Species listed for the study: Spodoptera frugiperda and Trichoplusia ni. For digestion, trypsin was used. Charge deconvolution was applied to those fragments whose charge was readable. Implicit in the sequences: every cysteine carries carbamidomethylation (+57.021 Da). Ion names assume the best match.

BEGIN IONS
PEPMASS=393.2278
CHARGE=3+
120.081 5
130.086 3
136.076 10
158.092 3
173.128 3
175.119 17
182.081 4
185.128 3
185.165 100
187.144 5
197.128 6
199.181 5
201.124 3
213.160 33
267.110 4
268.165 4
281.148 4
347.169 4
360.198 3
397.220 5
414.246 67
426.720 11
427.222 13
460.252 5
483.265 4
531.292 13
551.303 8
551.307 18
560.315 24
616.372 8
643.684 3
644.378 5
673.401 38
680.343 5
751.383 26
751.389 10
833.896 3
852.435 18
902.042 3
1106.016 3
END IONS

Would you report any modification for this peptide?
The answer is no.

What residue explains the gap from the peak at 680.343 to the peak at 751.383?
The separation is 71.040, consistent with alanine (A) at residue mass 71.037.

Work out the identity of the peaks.
y1 +R = 175.119, y4 +PAA = 414.246, y5 +H = 551.303, y6 +E = 680.343, y7 +A = 751.383, y8 +T = 852.435, y8++ = 426.720, y9++ +L = 483.265, b2 +LV = 213.160, y1-NH3 = 158.092, y4-NH3 = 397.220, a2 = 185.165, internal EH = 267.110

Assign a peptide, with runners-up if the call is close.
LVLTAEHPAAR 99%

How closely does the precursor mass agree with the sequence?
A theoretical m/z of 393.2278 puts the error at +0.1 ppm.

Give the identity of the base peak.
Peak m/z 185.165 -> a2: the first 2 residues (LV), charge 1+, minus CO.

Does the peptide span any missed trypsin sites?
None.

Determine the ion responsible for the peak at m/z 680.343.
Assignment for m/z 680.343: y6, i.e. the last 6 residues (EHPAAR), charge 1+.